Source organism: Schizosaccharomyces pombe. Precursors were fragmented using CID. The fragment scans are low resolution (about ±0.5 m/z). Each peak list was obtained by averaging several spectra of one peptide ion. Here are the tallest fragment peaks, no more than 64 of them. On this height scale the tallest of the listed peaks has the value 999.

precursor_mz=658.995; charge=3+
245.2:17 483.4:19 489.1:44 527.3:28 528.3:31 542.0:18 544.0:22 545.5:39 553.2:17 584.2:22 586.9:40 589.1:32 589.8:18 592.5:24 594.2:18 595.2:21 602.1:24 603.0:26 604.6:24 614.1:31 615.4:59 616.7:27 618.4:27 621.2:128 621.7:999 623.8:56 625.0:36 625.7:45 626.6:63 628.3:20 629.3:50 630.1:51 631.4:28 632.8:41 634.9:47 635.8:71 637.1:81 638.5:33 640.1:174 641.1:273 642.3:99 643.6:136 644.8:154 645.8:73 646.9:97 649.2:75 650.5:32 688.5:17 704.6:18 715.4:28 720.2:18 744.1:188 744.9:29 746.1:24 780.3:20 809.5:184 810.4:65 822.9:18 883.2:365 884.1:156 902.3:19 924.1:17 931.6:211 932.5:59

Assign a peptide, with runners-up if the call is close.
IPFMGSFLDSMKPTFEK, probability 99%

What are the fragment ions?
[(528.3, "b5-H2O"), (621.2, "y5"), (621.7, "y16+++"), (715.4, "y12++"), (744.1, "y13++"), (780.3, "b7"), (809.5, "y14++"), (883.2, "y15++"), (931.6, "y16++")]

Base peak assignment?
m/z 621.7 is assigned as y16+++, that is, the last 16 residues (PFMGSFLDSMKPTFEK), charge 3+.

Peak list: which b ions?
b7.

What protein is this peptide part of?
C-22 sterol desaturase ERG5 (erg5, O13820), residues 61 to 77.